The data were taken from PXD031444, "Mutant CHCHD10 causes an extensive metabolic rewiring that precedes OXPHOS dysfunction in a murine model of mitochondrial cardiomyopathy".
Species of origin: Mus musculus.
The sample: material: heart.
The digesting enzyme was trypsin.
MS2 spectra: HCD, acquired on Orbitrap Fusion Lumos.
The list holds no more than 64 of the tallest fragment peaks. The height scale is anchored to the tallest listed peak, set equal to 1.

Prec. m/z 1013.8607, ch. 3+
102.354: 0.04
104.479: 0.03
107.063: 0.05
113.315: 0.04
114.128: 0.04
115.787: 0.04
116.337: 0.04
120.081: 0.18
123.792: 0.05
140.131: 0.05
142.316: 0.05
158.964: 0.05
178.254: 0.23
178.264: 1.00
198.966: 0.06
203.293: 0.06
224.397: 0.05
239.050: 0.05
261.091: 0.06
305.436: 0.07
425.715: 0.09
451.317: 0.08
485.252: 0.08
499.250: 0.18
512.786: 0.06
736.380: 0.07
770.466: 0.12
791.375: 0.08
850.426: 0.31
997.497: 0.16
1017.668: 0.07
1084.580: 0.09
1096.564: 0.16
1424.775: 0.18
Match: [TMTpro]-TSNENFVLMEFPIEAQDHVLVFR
Match confidence: probable
Modifications: a TMTpro tag on the N-terminus | Formula: C132[13C]7H212N32[15N]2O40S | Precursor error: +3.5 ppm | Matched intensity: 27% | Bonds covered: 6 of 22 | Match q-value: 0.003
Ions assigned: y6 = 770.466; y9 +AQD = 1084.580; b4 = 736.380; b5 +N = 850.426; b6 +F = 997.497; b7 +V = 1096.564; F immonium = 120.081